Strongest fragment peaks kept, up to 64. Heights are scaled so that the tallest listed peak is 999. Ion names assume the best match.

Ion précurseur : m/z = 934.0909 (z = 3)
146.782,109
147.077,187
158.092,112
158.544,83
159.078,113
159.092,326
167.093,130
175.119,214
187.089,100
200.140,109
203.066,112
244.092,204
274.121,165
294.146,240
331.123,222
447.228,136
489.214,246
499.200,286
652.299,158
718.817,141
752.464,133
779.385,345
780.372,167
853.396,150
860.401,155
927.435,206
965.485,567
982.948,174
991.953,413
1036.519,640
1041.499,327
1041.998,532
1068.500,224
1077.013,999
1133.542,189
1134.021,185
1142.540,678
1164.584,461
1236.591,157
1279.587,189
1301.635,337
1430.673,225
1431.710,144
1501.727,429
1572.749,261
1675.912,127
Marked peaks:
175.119 → y1 +R
447.228 → y4 +SNA
779.385 → y7 +NAF
965.485 → y9 +SV
1036.519 → y10 +A
1164.584 → y11 +Q
1301.635 → y12 +H
1430.673 → y13 +E
1501.727 → y14 +A
1572.749 → y15 +A
927.435 → y17++ +SH(cam)
991.953 → y18++ +E
1041.499 → y19++ +V
1077.013 → y20++ +A
1142.540 → y21++ +M
244.092 → b3 +GAD
331.123 → b4 +S
158.092 → y1-NH3
982.948 → y18-H2O++
1068.500 → y20-NH3++
1133.542 → y21-H2O++
1134.021 → y21-NH3++
499.200 → b5-H2O
159.078 → int(AS)
203.066 → int(DS)
274.121 → int(SW)
159.092 → W immonium
1041.998 → y19++ M+1
Best hit: GADSWMAVESH(cam)AAEHQASVNAFSNAR
Chance of being right: 70%
Not ruled out: another sequence or form (30%)
Neutral mass: 2799.251 Da

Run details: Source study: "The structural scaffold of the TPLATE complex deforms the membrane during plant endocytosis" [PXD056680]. The material is from Arabidopsis thaliana. enzyme=trypsin.